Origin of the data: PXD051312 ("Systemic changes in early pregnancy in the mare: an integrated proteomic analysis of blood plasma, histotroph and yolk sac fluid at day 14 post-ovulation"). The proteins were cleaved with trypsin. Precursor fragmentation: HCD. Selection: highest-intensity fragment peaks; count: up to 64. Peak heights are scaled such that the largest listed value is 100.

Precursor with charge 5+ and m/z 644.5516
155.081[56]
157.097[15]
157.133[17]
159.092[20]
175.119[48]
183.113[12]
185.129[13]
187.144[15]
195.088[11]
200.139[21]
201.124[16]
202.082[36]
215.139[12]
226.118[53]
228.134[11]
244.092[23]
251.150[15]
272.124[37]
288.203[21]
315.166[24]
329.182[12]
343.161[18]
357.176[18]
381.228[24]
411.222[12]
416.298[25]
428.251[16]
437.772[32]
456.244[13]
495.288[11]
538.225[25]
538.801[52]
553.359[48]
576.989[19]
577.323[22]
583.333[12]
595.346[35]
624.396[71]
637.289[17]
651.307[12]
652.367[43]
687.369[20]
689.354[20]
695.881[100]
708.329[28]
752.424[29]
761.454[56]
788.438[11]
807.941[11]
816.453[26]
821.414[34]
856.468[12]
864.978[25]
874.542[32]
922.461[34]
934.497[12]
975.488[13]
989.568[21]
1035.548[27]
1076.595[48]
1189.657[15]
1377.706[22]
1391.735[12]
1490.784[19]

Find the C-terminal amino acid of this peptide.
Arginine, R.

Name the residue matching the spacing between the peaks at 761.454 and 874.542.
Gap 113.088: leucine or isoleucine (L/I), residue mass 113.084.

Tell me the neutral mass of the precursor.
From (m/z − 1.00728) × 5 we get 3217.722 Da.

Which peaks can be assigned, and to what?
[(175.12, "y1 +R"), (288.20, "y2 +L"), (416.30, "y3 +K"), (553.36, "y4 +H"), (624.40, "y5 +A"), (761.45, "y6 +H"), (381.23, "y6^2"), (874.54, "y7 +L"), (437.77, "y7^2"), (989.57, "y8 +D"), (495.29, "y8^2"), (1076.60, "y9 +S"), (538.80, "y9^2"), (595.35, "y10^2 +L"), (652.37, "y11^2 +N"), (695.88, "y12^2 +S"), (752.42, "y13^2 +L"), (816.45, "y15^2 +GA"), (864.98, "y16^2 +P"), (576.99, "y16^3"), (157.10, "b2 +VG"), (272.12, "b3 +D"), (343.16, "b4 +A"), (456.24, "b5 +L"), (1377.71, "b14"), (689.35, "b14^2"), (1490.78, "b15 +L"), (200.14, "y3-NH3^2"), (687.37, "y12-NH3^2"), (807.94, "y15-NH3^2"), (856.47, "y16-NH3^2"), (315.17, "a4"), (428.25, "a5"), (155.08, "internal PG"), (157.13, "internal AL-CO"), (183.11, "internal LS-H2O"), (185.13, "internal AL"), (187.14, "internal LT-CO"), (195.09, "internal GH"), (201.12, "internal LS"), (202.08, "internal SN"), (215.14, "internal LT"), (226.12, "internal PGA"), (228.13, "internal NL"), (244.09, "internal GDA"), (251.15, "internal HL"), (329.18, "internal GALS"), (357.18, "internal GDAL"), (577.32, "y16^3 13C")]

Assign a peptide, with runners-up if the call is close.
VGDALTLAVGHLDDLPGALSNLSDLHAHKLR
Certainty: 99%

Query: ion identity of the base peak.
m/z 695.881 is identified as y12^2, representing the last 12 residues (SNLSDLHAHKLR), charge 2+.

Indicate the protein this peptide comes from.
Hemoglobin subunit alpha (HBA, P01958), residues 63 to 93 (shared; other genes: 3).

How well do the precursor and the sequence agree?
We calculate m/z 644.5514, so the error is +0.3 ppm.

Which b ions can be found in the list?
b2, b3, b4, b5, b14 and b15.